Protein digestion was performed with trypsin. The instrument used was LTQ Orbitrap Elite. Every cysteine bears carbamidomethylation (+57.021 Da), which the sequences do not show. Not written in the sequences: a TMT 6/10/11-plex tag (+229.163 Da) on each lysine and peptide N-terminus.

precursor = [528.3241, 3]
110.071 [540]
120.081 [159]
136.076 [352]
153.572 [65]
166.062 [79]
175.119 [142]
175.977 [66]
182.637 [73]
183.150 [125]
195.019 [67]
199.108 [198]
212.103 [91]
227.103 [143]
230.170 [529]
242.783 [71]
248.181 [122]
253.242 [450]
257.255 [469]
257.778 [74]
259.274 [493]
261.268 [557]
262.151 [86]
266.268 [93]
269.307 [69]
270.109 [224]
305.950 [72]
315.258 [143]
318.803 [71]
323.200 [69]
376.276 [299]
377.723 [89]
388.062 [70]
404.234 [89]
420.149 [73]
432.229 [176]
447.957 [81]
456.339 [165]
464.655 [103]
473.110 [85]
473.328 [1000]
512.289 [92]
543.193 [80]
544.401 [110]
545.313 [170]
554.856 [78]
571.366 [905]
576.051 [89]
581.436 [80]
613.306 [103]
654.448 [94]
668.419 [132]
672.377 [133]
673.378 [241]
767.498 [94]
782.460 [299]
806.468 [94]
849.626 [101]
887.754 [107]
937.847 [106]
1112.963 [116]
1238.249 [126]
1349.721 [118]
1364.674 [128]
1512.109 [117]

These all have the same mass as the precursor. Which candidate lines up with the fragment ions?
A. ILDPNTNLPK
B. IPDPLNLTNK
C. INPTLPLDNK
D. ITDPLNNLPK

A
Matching the b and y ions to the spectrum gives 6 for A, 1 for B, 1 for C and 2 for D.

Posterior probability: 0.99
What each peak is:
376.276  y1
473.328  y2
456.339  b2
571.366  b3
668.419  b4
782.460  b5
315.258  a1
230.170  whole tag